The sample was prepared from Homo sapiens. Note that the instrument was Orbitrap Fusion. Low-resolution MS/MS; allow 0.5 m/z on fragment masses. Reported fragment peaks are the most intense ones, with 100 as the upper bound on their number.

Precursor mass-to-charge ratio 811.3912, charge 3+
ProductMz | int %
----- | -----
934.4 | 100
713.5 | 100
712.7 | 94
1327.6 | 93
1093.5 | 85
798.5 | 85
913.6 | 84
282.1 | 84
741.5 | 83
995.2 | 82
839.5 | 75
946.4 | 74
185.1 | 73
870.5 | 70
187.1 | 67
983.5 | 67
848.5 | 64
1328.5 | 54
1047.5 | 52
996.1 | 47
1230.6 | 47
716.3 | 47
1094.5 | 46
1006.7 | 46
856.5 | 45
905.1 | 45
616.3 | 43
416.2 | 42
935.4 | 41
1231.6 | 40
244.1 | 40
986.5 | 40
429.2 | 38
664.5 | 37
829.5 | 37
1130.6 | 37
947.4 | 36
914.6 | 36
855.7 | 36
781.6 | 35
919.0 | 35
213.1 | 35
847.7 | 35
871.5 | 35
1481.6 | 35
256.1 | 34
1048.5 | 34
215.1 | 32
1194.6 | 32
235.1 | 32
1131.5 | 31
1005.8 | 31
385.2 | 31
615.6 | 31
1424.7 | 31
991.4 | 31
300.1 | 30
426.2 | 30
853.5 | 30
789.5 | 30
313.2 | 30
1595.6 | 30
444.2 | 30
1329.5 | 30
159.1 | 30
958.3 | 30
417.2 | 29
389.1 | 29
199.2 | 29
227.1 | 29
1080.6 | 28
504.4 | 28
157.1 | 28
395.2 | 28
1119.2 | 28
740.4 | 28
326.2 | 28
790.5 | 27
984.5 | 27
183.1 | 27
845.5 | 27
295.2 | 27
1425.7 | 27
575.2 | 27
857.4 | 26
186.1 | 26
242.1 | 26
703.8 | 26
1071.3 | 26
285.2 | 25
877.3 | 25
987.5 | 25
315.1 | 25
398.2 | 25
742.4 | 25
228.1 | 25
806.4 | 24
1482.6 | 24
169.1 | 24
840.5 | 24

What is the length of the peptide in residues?
22 residues long.

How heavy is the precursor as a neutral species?
It is 2431.152 Da, since (m/z − 1.00728) × 3 gives that value.

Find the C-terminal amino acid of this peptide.
R = arginine.

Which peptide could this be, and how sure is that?
GSEGLYMVNGPPHFTESTVFPR[Label:13C(6)15N(4)]
Match confidence: 0.98

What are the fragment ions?
185.1 y1
256.1 b3-18
282.1 y2
315.1 y5^2+
426.2 b5-18
429.2 y3
444.2 b5
664.5 y11^2+
703.8 y12-18^2+
712.7 y12^2+
716.3 y6
741.5 y13^2+
798.5 y14^2+
845.5 y7
847.7 y15^2+
913.6 y16^2+
946.4 y8
947.4 y8 isotope
995.2 y17^2+
1093.5 y9
1094.5 y9 isotope
1230.6 y10
1231.6 y10 isotope
1327.6 y11
1328.5 y11 isotope
1424.7 y12
1425.7 y12 isotope
1481.6 y13
1482.6 y13 isotope
1595.6 y14

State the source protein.
Eukaryotic translation initiation factor 2A (EIF2A, Q9BY44), residues 12 to 33.